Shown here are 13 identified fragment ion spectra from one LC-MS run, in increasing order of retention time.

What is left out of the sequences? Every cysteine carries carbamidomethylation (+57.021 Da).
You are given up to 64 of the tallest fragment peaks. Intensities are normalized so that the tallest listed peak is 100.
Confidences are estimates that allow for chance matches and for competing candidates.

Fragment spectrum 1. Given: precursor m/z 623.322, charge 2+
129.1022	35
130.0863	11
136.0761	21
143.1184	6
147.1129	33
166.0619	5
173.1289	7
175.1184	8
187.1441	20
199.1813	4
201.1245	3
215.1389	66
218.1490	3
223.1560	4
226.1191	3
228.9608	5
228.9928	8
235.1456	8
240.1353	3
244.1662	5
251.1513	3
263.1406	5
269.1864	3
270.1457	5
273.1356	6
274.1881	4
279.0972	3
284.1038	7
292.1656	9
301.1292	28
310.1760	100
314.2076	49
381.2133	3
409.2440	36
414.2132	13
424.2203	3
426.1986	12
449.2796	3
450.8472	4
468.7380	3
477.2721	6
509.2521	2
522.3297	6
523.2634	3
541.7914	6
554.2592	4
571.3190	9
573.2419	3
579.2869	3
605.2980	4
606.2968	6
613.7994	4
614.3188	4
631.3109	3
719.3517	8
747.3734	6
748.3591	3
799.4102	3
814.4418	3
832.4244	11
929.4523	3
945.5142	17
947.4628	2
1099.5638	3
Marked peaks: 129.1022 [y1-H2O], 130.0863 [y1-NH3], 136.0761 [immonium Y], 147.1129 [y1], 273.1356 [a2], 292.1656 [y2-H2O], 301.1292 [b2], 310.1760 [y2], 381.2133 [y3], 414.2132 [b3], 468.7380 [b9++], 541.7914 [y10++], 605.2980 [y5], 614.3188 [prec-H2O++], 719.3517 [y7], 832.4244 [y8], 945.5142 [y9]
Plausible peptides:
1. YHLIGGHSAYK 99%
Mods: none; Elemental formula: C58H84N16O15; Calculated mass: 1244.6302 Da

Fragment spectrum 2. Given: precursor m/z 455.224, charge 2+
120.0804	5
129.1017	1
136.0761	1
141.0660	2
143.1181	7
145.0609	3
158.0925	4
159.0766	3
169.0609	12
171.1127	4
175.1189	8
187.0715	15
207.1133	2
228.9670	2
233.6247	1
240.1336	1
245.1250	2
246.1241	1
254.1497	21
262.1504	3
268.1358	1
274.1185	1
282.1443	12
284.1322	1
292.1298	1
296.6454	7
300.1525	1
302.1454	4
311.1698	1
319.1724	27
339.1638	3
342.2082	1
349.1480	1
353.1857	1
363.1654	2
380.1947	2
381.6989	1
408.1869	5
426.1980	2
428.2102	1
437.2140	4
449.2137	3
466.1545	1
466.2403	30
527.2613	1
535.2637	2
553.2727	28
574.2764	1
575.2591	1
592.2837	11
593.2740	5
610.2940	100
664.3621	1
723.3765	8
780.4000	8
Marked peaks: 120.0804 [immonium F], 143.1181 [internal GI-CO], 145.0609 [internal GS], 158.0925 [y1-NH3], 159.0766 [a2], 169.0609 [b2-H2O], 171.1127 [internal GI], 175.1189 [y1], 187.0715 [b2], 233.6247 [y4++], 245.1250 [y2-NH3], 262.1504 [y2], 268.1358 [y5-H2O++], 274.1185 [internal GSF-H2O], 282.1443 [b3-H2O], 292.1298 [internal GSF], 296.6454 [y6-H2O++], 300.1525 [b3], 302.1454 [y3-NH3], 319.1724 [y3], 339.1638 [b4-H2O], 349.1480 [internal GSFG], 353.1857 [y7-H2O++], 381.6989 [y8-H2O++], 426.1980 [b5-H2O], 449.2137 [y4-NH3], 466.2403 [y4], 535.2637 [y5-H2O], 553.2727 [y5], 592.2837 [y6-H2O], 610.2940 [y6], 723.3765 [y7], 780.4000 [y8]
Plausible peptides:
1. EGIGSFGSR 99%
Mods: none; Elemental formula: C38H60N12O14; Calculated mass: 908.4352 Da

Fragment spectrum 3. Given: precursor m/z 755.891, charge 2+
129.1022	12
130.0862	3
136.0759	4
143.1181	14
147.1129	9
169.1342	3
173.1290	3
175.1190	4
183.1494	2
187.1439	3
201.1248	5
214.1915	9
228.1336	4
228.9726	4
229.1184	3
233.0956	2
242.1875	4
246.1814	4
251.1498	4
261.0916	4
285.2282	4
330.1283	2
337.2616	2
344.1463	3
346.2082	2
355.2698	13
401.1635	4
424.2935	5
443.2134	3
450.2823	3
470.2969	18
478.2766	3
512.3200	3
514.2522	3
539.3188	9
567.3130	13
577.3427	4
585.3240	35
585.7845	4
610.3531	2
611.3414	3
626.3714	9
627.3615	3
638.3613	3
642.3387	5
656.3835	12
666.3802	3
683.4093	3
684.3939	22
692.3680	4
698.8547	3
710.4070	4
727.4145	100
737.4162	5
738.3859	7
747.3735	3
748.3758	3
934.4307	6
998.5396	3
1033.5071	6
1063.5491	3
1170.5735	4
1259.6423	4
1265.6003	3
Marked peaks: 129.1022 [y1-H2O], 130.0862 [y1-NH3], 147.1129 [y1], 228.1336 [b3], 246.1814 [y2], 450.2823 [a5], 478.2766 [b5], 577.3427 [b6], 585.7845 [y10++], 642.3387 [y11++], 747.3735 [prec-NH3++], 934.4307 [y8], 1033.5071 [y9], 1170.5735 [y10], 1265.6003 [b12]
Plausible peptides:
1. GGLLHVEATEEEVK 90%
Mods: none; Elemental formula: C65H107N17O24; Calculated mass: 1509.7675 Da

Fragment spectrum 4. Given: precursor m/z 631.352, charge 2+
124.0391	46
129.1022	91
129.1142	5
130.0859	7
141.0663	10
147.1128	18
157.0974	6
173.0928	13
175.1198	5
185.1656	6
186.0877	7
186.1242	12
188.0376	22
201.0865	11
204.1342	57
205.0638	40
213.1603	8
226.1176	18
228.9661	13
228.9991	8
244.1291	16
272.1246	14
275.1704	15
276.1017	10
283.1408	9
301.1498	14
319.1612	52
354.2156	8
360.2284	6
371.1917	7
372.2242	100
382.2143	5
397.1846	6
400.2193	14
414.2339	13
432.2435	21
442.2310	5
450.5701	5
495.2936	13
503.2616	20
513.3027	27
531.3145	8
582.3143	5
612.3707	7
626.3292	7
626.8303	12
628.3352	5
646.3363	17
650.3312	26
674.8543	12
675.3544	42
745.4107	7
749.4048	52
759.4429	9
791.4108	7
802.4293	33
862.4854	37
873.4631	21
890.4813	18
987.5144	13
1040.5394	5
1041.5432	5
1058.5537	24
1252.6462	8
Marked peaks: 129.1022 [a2], 130.0859 [y1-NH3], 147.1128 [y1], 157.0974 [b2], 185.1656 [internal IV-CO], 186.1242 [y2-H2O], 204.1342 [y2], 213.1603 [internal IV], 226.1176 [internal PAG], 244.1291 [a3], 272.1246 [b3], 275.1704 [y3], 301.1498 [internal GDK], 354.2156 [y4-H2O], 360.2284 [internal IVF], 372.2242 [y4], 400.2193 [b4], 414.2339 [internal GDKI], 495.2936 [b5-H2O], 503.2616 [y5], 513.3027 [b5], 612.3707 [b6], 650.3312 [y6], 749.4048 [y7], 759.4429 [b7], 862.4854 [y8], 873.4631 [b8-NH3], 890.4813 [b8], 1041.5432 [b10-NH3]
Plausible peptides:
1. VGDKIVFMPAGK 99%
Mods: none; Elemental formula: C58H96N14O15S; Calculated mass: 1260.6900 Da

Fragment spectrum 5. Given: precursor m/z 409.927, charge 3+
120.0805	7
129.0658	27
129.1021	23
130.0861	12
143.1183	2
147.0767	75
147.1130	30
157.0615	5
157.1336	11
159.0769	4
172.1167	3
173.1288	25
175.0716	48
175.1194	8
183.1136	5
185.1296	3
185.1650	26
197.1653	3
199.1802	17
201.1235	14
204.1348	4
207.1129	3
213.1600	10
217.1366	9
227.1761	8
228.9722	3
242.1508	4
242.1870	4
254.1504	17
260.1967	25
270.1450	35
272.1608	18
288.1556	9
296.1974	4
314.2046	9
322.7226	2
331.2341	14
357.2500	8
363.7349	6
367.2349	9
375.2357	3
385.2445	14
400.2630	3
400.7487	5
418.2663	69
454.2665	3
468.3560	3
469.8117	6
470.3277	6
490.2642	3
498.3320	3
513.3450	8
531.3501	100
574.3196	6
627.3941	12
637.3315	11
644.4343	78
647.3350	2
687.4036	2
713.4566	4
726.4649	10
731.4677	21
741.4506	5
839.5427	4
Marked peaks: 129.1021 [y1-H2O], 130.0861 [y1-NH3], 147.1130 [y1], 204.1348 [y2], 242.1870 [b2], 468.3560 [b4], 647.3350 [y7]
Plausible peptides:
1. KILLLGSGELGK 90%
Mods: none; Elemental formula: C56H102N14O16; Calculated mass: 1226.7598 Da

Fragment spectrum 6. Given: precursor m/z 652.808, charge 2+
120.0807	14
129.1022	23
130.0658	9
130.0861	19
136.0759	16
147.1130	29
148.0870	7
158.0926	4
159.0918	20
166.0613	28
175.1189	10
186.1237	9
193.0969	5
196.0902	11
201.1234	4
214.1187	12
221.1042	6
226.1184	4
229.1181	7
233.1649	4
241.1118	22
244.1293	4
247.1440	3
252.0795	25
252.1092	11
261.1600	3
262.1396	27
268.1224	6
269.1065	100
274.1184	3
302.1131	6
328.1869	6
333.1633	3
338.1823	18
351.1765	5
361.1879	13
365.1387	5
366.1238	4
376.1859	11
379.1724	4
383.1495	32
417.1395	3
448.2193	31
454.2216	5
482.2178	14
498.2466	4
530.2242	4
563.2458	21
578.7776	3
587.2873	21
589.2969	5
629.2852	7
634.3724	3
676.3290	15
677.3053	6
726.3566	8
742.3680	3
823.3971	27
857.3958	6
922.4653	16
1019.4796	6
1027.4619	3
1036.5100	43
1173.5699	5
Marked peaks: 120.0807 [immonium F], 129.1022 [y1-H2O], 130.0861 [y1-NH3], 147.1130 [y1], 159.0918 [immonium W], 186.1237 [internal NV-CO], 201.1234 [internal LD-CO], 214.1187 [internal NV], 229.1181 [internal LD], 233.1649 [internal FL-CO], 241.1118 [a2], 244.1293 [y2-H2O], 247.1440 [internal VF], 252.1092 [internal HN], 261.1600 [internal FL], 262.1396 [y2], 269.1065 [b2], 274.1184 [internal DW-CO], 302.1131 [internal DW], 351.1765 [internal HNV], 361.1879 [internal NVF], 365.1387 [b3-H2O], 366.1238 [b3-NH3], 376.1859 [internal FLD], 383.1495 [b3], 417.1395 [internal DWD], 448.2193 [y3], 454.2216 [a4], 482.2178 [b4], 498.2466 [internal HNVF], 530.2242 [internal LDWD], 563.2458 [y4], 578.7776 [y9-NH3++], 587.2873 [y9++], 629.2852 [b5], 676.3290 [y5], 742.3680 [b6], 823.3971 [y6], 857.3958 [b7], 922.4653 [y7], 1019.4796 [y8-NH3], 1036.5100 [y8], 1173.5699 [y9]
Plausible peptides:
1. MHNVFLDWDK 99%
Mods: none; Elemental formula: C60H85N15O16S; Calculated mass: 1303.6019 Da

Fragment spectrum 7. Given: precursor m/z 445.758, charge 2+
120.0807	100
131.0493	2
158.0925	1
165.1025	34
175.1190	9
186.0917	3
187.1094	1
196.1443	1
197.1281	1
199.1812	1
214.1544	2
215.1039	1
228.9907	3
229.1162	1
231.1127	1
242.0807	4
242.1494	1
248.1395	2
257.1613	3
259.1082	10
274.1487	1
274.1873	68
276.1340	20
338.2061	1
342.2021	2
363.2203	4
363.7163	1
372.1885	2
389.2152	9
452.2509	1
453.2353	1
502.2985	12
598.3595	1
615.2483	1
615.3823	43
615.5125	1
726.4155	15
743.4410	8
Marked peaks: 120.0807 [immonium F], 158.0925 [y1-NH3], 175.1190 [y1], 187.1094 [internal DV-CO], 214.1544 [internal QL-CO], 215.1039 [internal DV], 229.1162 [internal LD], 242.1494 [internal QL], 248.1395 [a2], 257.1613 [y2-NH3], 259.1082 [b2-NH3], 274.1873 [y2], 276.1340 [b2], 342.2021 [internal LLD], 363.2203 [y6-H2O++], 372.1885 [b3-NH3], 389.2152 [b3], 502.2985 [b4], 598.3595 [y5-NH3], 615.3823 [y5], 726.4155 [y6-NH3], 743.4410 [y6]
Plausible peptides:
1. FQLLDVR 99%
Mods: none; Elemental formula: C41H67N11O11; Calculated mass: 889.5022 Da

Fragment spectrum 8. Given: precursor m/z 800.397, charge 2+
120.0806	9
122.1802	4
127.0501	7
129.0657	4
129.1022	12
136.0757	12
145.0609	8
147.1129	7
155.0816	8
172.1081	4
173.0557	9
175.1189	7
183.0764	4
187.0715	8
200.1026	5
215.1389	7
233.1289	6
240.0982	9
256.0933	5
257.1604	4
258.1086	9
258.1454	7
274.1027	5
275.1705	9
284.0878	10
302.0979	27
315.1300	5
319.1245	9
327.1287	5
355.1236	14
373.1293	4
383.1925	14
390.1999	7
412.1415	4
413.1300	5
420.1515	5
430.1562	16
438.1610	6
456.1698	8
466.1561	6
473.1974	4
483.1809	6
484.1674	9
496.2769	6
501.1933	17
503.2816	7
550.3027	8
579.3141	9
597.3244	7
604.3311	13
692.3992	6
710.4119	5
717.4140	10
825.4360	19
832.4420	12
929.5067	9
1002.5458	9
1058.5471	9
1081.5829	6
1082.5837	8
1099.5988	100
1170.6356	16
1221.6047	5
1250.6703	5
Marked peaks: 129.1022 [y1-H2O], 145.0609 [a2], 147.1129 [y1], 155.0816 [internal PG], 172.1081 [internal QA-CO], 173.0557 [b2], 187.0715 [internal GE], 200.1026 [internal QA], 215.1389 [internal LT], 240.0982 [internal EQ-H2O], 257.1604 [y2-H2O], 258.1086 [internal EQ], 258.1454 [y2-NH3], 274.1027 [a3], 275.1705 [y2], 284.0878 [b3-H2O], 302.0979 [b3], 315.1300 [internal GEQ], 383.1925 [internal PGID], 390.1999 [y3], 412.1415 [b4-H2O], 413.1300 [b4-NH3], 430.1562 [b4], 473.1974 [a5], 483.1809 [b5-H2O], 484.1674 [b5-NH3], 496.2769 [internal PGIDL], 501.1933 [b5], 503.2816 [y4], 550.3027 [y10++], 597.3244 [internal PGIDLT], 604.3311 [y5], 717.4140 [y6], 832.4420 [y7], 1002.5458 [y9], 1081.5829 [y10-H2O], 1099.5988 [y10], 1170.6356 [y11]
Plausible peptides:
1. DGEQAPGIDLTIDQK 99%
Mods: none; Elemental formula: C67H110N18O27; Calculated mass: 1598.7788 Da

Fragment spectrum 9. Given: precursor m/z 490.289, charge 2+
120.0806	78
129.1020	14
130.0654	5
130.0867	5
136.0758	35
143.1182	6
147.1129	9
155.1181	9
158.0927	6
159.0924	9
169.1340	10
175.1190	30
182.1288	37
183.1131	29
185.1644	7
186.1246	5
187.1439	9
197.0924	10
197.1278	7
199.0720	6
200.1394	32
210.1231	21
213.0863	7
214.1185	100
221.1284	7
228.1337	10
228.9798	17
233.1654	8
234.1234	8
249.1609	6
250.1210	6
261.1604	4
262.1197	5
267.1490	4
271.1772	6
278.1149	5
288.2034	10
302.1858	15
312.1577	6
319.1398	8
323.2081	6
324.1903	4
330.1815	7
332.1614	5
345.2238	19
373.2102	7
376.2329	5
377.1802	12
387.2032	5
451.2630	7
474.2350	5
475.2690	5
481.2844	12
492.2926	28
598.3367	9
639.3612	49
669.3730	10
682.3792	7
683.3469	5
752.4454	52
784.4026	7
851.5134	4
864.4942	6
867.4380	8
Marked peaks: 120.0806 [immonium F], 158.0927 [y1-NH3], 175.1190 [y1], 200.1394 [a2], 210.1231 [b2-H2O], 228.1337 [b2], 233.1654 [internal IF-CO], 261.1604 [internal IF], 271.1772 [y2-NH3], 288.2034 [y2], 323.2081 [b3-H2O], 324.1903 [b3-NH3], 345.2238 [y3], 475.2690 [y4-NH3], 481.2844 [prec-H2O++], 492.2926 [y4], 639.3612 [y5], 752.4454 [y6], 851.5134 [y7]
Plausible peptides:
1. QVIFFGLR 99%
Mods: none; Elemental formula: C48H74N12O10; Calculated mass: 978.5651 Da

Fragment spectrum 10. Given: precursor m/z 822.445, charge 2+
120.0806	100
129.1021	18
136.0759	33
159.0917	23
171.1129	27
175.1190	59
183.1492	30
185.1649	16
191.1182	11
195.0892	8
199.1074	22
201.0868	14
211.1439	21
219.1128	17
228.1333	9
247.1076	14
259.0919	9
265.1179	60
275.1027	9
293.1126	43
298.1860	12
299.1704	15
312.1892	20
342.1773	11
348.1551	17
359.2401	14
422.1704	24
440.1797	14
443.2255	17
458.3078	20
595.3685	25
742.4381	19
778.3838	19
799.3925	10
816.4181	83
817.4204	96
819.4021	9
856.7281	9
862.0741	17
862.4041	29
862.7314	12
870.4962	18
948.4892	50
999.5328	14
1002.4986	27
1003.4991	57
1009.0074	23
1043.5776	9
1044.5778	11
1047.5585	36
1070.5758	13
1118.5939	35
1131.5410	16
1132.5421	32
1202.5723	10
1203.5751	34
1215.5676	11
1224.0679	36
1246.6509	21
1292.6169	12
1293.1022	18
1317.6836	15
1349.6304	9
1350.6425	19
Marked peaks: 120.0806 [immonium F], 129.1021 [a2], 175.1190 [y1], 228.1333 [internal GVA], 299.1704 [internal QAV], 342.1773 [internal AAQA], 348.1551 [internal AFE], 778.3838 [y7], 948.4892 [y9], 1047.5585 [y10], 1118.5939 [y11], 1246.6509 [y12], 1317.6836 [y13]
Plausible peptides:
1. VGVAAQAVGIAQGAFER 90%
Mods: none; Elemental formula: C72H118N22O22; Calculated mass: 1642.8791 Da

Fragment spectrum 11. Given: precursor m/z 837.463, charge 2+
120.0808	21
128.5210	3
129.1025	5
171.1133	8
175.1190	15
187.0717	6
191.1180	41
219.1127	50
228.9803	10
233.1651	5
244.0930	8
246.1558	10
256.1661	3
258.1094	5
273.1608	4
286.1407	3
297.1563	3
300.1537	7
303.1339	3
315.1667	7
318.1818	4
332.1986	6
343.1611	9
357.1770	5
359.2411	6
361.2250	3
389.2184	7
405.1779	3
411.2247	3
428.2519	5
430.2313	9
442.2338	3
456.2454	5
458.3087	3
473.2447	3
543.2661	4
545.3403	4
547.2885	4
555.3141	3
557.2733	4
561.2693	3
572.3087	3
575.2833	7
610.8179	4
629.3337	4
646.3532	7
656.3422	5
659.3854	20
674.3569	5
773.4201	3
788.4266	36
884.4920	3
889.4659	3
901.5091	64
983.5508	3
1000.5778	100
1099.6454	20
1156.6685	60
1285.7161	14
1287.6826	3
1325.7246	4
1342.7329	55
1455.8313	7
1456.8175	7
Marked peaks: 120.0808 [immonium F], 171.1133 [internal IG], 175.1190 [y1], 187.0717 [internal GE], 191.1180 [a2], 219.1127 [b2], 244.0930 [internal EN], 246.1558 [y2], 256.1661 [internal GVV], 286.1407 [internal EGV], 300.1537 [internal IGE], 318.1818 [internal FIG], 332.1986 [b3], 343.1611 [internal GEGV], 357.1770 [internal IEN], 359.2411 [y3], 361.2250 [a4], 389.2184 [b4], 456.2454 [internal VIEN], 458.3087 [y4], 545.3403 [y5], 547.2885 [a6], 557.2733 [b6-H2O], 575.2833 [b6], 646.3532 [a7], 656.3422 [b7-H2O], 659.3854 [y6], 674.3569 [b7], 773.4201 [b8], 788.4266 [y7], 884.4920 [y8-NH3], 901.5091 [y8], 983.5508 [y9-NH3], 1000.5778 [y9], 1099.6454 [y10], 1156.6685 [y11], 1285.7161 [y12], 1342.7329 [y13]
Plausible peptides:
1. AFIGEGVVIENSVIAR 99%
Mods: none; Elemental formula: C75H124N20O23; Calculated mass: 1672.9148 Da

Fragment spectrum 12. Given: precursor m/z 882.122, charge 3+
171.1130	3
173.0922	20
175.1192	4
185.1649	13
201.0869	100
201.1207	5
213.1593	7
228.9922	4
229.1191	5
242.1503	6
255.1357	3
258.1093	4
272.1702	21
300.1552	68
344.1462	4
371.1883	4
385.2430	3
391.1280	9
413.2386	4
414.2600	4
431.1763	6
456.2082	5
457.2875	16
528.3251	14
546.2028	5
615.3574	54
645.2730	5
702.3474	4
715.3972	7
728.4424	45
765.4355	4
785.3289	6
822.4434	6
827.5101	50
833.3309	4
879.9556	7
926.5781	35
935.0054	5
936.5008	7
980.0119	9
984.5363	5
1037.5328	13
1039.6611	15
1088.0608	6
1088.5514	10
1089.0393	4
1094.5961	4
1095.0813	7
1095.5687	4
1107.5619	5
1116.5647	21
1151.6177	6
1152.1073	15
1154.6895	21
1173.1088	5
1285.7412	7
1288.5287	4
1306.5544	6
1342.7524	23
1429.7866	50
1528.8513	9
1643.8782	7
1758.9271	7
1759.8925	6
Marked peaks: 175.1192 [y1], 272.1702 [y2], 344.1462 [internal LDD], 414.2600 [y8++], 431.1763 [internal SLDD], 457.2875 [y4], 528.3251 [y5], 615.3574 [y6], 728.4424 [y7], 827.5101 [y8], 926.5781 [y9], 1039.6611 [y10], 1154.6895 [y11]
Plausible peptides:
1. ANVLGTNSLDDVSGM(+15.99)DIVVISAGKPR 90%
Mods: oxidation on M15; Elemental formula: C111H190N32O40S; Calculated mass: 2643.3538 Da

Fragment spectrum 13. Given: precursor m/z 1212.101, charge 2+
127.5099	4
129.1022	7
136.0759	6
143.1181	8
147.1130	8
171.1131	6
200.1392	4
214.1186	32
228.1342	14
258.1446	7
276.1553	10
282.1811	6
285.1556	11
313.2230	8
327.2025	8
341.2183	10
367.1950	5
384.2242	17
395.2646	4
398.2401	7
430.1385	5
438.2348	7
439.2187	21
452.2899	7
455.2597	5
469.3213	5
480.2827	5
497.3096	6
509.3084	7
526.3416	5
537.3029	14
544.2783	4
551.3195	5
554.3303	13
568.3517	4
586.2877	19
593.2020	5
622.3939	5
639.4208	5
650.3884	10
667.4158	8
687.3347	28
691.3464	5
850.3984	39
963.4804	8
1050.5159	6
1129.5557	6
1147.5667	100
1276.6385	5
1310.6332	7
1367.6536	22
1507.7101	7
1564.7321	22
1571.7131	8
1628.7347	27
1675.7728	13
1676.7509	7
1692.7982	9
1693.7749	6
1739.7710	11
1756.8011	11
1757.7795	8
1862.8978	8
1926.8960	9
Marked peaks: 129.1022 [y1-H2O], 136.0759 [immonium Y], 143.1181 [internal IG-CO], 147.1130 [y1], 171.1131 [internal IG], 200.1392 [internal NI-CO], 214.1186 [b2], 228.1342 [internal NI], 258.1446 [y2-H2O], 276.1553 [y2], 285.1556 [internal NIG], 327.2025 [b3], 341.2183 [internal IGLG], 367.1950 [b4-NH3], 384.2242 [b4], 398.2401 [internal NIGL], 439.2187 [y3], 480.2827 [b5-NH3], 497.3096 [b5], 537.3029 [b6-NH3], 554.3303 [b6], 586.2877 [y4], 639.4208 [a7], 650.3884 [b7-NH3], 667.4158 [b7], 687.3347 [y5], 850.3984 [y6], 963.4804 [y7], 1050.5159 [y8], 1129.5557 [y9-H2O], 1147.5667 [y9], 1276.6385 [b13], 1310.6332 [y10], 1367.6536 [y11], 1507.7101 [y13-CH4SO], 1564.7321 [y14-CH4SO], 1571.7131 [y13], 1628.7347 [y14], 1692.7982 [y15-CH4SO], 1739.7710 [y15-NH3], 1756.8011 [y15], 1862.8978 [y17-CH4SO], 1926.8960 [y17]
Plausible peptides:
1. VNIGLGIQGGM(+15.99)GYPSIYTFYEK 98%
Mods: oxidation on M11; Elemental formula: C112H167N25O33S; Calculated mass: 2422.1879 Da

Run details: Protease used: trypsin. The mass spectrometer used was Orbitrap Exploris 480, with HCD as the fragmentation method.